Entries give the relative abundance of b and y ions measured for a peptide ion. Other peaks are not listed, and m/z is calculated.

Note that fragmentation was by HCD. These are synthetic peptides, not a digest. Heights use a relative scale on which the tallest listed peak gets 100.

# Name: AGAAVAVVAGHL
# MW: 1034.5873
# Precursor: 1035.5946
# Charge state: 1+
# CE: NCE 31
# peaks
200.103|6.0 "b3"
269.161|46.0 "y2"
271.140|20.0 "b4"
326.182|42.0 "y3"
370.208|43.0 "b5"
397.219|64.0 "y4"
441.246|100.0 "b6"
496.288|58.0 "y5"
540.314|91.0 "b7"
595.356|26.0 "y6"
639.382|32.0 "b8"
666.393|29.0 "y7"
710.420|19.0 "b9"
765.462|11.0 "y8"
767.441|13.0 "b10"
904.500|34.0 "b11"
$$$$

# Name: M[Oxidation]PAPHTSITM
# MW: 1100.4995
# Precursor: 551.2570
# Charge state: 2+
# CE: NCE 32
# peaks
150.058|67.0 "y1"
245.095|20.0 "b2"
251.106|100.0 "y2"
275.626|3.0 "b5(2+)"
316.133|16.0 "b3"
326.150|12.0 "b6(2+)"
364.190|2.0 "y3"
369.666|39.0 "b7(2+)"
426.208|8.0 "b8(2+)"
476.731|7.0 "b9(2+)"
477.739|2.0 "y9(2+)"
550.244|10.0 "b5"
651.292|6.0 "b6"
689.329|4.0 "y6"
738.324|24.0 "b7"
786.381|14.0 "y7"
851.408|27.0 "b8"
857.419|5.0 "y8"
952.456|9.0 "b9"
954.471|10.0 "y9"
$$$$

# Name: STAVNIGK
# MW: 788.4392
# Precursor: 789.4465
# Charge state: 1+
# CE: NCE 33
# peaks
147.113|21.3 "y1"
189.087|14.8 "b2"
204.134|82.0 "y2"
260.124|80.3 "b3"
317.218|73.8 "y3"
359.193|59.0 "b4"
431.261|100.0 "y4"
473.235|73.8 "b5"
530.330|32.8 "y5"
586.320|34.4 "b6"
601.367|14.8 "y6"
$$$$

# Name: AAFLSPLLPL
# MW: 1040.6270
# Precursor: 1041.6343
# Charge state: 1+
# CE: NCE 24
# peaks
229.155|4.0 "y2"
342.239|1.0 "y3"
403.234|3.0 "b4"
490.266|11.0 "b5"
552.376|25.0 "y5"
587.319|3.0 "b6"
639.408|5.0 "y6"
700.403|30.0 "b7"
813.487|100.0 "b8"
910.540|8.0 "b9"
$$$$

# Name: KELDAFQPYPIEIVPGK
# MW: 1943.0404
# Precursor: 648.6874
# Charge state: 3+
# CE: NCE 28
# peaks
147.113|2.0 "y1"
204.134|3.0 "y2"
301.187|45.0 "y3"
352.684|8.0 "b6(2+)"
371.229|2.0 "b3"
400.255|9.0 "y4"
416.714|21.0 "b7(2+)"
426.763|40.0 "y8(2+)"
465.240|16.0 "b8(2+)"
486.256|5.0 "b4"
508.295|2.0 "y9(2+)"
513.340|5.0 "y5"
546.772|1.0 "b9(2+)"
556.821|8.0 "y10(2+)"
557.293|35.0 "b5"
642.382|17.0 "y6"
704.361|35.0 "b6"
716.361|2.0 "b12(2+)"
755.466|7.0 "y7"
832.420|87.0 "b7"
852.519|100.0 "y8"
1015.582|3.0 "y9"
1092.536|12.0 "b9"
1112.635|21.0 "y10"
$$$$

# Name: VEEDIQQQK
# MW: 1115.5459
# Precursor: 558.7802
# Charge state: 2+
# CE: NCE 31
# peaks
147.113|8.0 "y1"
229.118|80.0 "b2"
275.171|10.0 "y2"
322.690|2.0 "y5(2+)"
358.161|8.0 "b3"
403.230|16.0 "y3"
473.188|10.0 "b4"
531.289|28.0 "y4"
586.272|2.0 "b5"
644.373|24.0 "y5"
714.330|1.0 "b6"
759.400|35.0 "y6"
888.442|100.0 "y7"
1017.485|30.0 "y8"
$$$$

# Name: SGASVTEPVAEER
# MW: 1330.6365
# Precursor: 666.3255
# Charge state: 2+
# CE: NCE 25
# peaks
145.061|8.0 "b2"
216.098|18.0 "b3"
303.130|20.0 "b4"
304.162|7.0 "y2"
350.685|3.0 "y6(2+)"
402.198|17.0 "b5"
433.204|5.0 "y3"
465.730|3.0 "y8(2+)"
503.246|8.0 "b6"
504.241|8.0 "y4"
515.264|2.0 "y9(2+)"
558.780|4.0 "y10(2+)"
594.299|2.0 "y11(2+)"
603.310|2.0 "y5"
632.289|9.0 "b7"
700.362|92.0 "y6"
829.405|28.0 "y7"
930.453|100.0 "y8"
1029.521|15.0 "y9"
1116.553|9.0 "y10"
$$$$

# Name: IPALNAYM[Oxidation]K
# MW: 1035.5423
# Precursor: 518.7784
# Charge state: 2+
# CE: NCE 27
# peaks
147.113|1.0 "y1"
211.144|5.0 "b2"
282.181|4.0 "b3"
294.148|1.0 "y2"
457.212|2.0 "y3"
462.236|100.0 "y8(2+)"
528.249|2.0 "y4"
642.292|6.0 "y5"
755.376|7.0 "y6"
826.413|14.0 "y7"
923.466|11.0 "y8"
$$$$

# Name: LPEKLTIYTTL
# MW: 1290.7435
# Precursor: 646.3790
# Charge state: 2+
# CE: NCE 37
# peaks
132.102|34.0 "y1"
211.144|13.0 "b2"
233.150|100.0 "y2"
334.197|9.0 "y3"
340.187|9.0 "b3"
468.282|19.0 "b4"
581.366|14.0 "b5"
682.413|36.0 "b6"
795.497|20.0 "b7"
958.561|20.0 "b8"
1059.609|7.0 "b9"
$$$$

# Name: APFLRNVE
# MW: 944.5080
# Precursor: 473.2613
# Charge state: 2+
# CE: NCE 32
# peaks
148.060|10.0 "y1"
169.097|16.0 "b2"
247.129|3.0 "y2"
316.166|3.0 "b3"
437.743|52.0 "y7(2+)"
517.273|13.0 "y4"
585.351|3.0 "b5"
630.357|54.0 "y5"
699.394|8.0 "b6"
777.425|100.0 "y6"
798.462|2.0 "b7"
874.478|18.0 "y7"
$$$$

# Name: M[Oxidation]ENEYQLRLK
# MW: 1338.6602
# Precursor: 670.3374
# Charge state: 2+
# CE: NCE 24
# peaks
147.113|33.0 "y1"
260.197|30.0 "y2"
277.085|58.0 "b2"
391.128|21.0 "b3"
416.298|69.0 "y3"
520.171|59.0 "b4"
529.382|45.0 "y4"
532.298|68.0 "y8(2+)"
540.743|55.0 "b8(2+)"
596.820|6.0 "y9(2+)"
597.285|43.0 "b9(2+)"
657.441|65.0 "y5"
683.234|24.0 "b5"
811.293|20.0 "b6"
820.504|100.0 "y6"
924.377|21.0 "b7"
949.547|40.0 "y7"
1063.589|81.0 "y8"
1080.478|35.0 "b8"
1192.632|14.0 "y9"
1193.562|36.0 "b9"
$$$$

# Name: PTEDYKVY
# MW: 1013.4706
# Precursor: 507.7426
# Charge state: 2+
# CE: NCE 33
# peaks
182.081|100.0 "y1"
199.108|51.0 "b2"
281.150|35.0 "y2"
328.150|14.0 "b3"
367.671|9.0 "b6(2+)"
409.245|28.0 "y3"
417.206|41.0 "b7(2+)"
443.177|84.0 "b4"
572.308|18.0 "y4"
606.241|64.0 "b5"
687.335|9.0 "y5"
734.336|42.0 "b6"
816.377|26.0 "y6"
833.404|19.0 "b7"
917.425|36.0 "y7"
$$$$

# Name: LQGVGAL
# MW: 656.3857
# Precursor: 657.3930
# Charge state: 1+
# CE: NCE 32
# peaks
132.102|8.0 "y1"
203.139|8.0 "y2"
242.150|77.0 "b2"
260.160|16.0 "y3"
299.171|100.0 "b3"
359.229|6.0 "y4"
398.240|39.0 "b4"
416.250|14.0 "y5"
455.261|3.0 "b5"
526.298|13.0 "b6"
544.309|5.0 "y6"
$$$$